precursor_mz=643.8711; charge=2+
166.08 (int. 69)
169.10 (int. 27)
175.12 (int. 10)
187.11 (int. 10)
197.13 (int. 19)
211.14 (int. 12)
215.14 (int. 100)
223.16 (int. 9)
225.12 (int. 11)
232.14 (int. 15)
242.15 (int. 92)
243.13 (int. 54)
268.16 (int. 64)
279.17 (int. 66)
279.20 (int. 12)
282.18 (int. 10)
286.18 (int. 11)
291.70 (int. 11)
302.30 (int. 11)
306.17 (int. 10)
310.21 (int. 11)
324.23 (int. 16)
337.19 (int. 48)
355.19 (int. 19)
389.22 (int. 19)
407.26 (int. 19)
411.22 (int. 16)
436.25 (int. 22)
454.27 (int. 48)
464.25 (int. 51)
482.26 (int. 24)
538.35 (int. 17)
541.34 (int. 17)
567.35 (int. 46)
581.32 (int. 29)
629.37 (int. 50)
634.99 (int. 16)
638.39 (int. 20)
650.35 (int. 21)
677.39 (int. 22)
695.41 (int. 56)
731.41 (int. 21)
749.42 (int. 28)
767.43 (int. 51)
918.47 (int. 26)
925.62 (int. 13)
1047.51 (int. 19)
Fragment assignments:
a2 215.14
y1 166.08
y2 279.17
int. PAV 268.16
b2 243.13
b5-H2O 464.25
b8 767.43
b6 581.32
b8-H2O 749.42
b5 482.26
b7-H2O 650.35
int. PAVS 355.19
y3-H2O 389.22
b4 411.22
b2-H2O 225.12
int. LAP 282.18
Candidates, best first:
1. ELAPAVSVLQLF	99%
Chemical formula: C61H99N13O17; Precursor mass error: -0.4 ppm; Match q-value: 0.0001; Observed mass: 1285.728 Da; Specificity: one end was not made by the enzyme; Order not shown by the fragments: E1-L2, A3-P4, S7-V8, L9-Q10

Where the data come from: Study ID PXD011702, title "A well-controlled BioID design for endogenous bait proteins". Species sampled: Homo sapiens. Enzyme used for proteolysis: trypsin. The mass spectrometer used for acquisition was Q Exactive. Multiply charged fragments may be listed at their singly charged m/z, since the data were charge-deconvoluted.